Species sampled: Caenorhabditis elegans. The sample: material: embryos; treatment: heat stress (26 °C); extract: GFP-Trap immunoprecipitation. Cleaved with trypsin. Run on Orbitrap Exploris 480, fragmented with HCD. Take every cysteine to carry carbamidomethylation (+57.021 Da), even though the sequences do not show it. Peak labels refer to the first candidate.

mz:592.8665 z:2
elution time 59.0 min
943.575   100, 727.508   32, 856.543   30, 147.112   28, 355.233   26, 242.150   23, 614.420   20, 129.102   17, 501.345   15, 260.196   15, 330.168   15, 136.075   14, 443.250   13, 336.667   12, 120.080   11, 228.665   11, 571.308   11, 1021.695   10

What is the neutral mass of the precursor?
1183.718 Da = 2 × (m/z − 1.00728).

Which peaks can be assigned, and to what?
y1 +K (147.112), y2 +I (260.196), y4 +QI (501.345), y5 +I (614.420), y6 +L (727.508), y7 +E (856.543), y8 +S (943.575), b3 +AGI (242.150), b6 +SEL (571.308), y1-H2O (129.102), int. ISE (330.168), int. LIQ (355.233), int. ISEL (443.250)

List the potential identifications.
1. AGISELIQIIK	firm

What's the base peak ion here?
The identity of the m/z 943.575 peak is y8: the last 8 residues (SELIQIIK), charge 1+.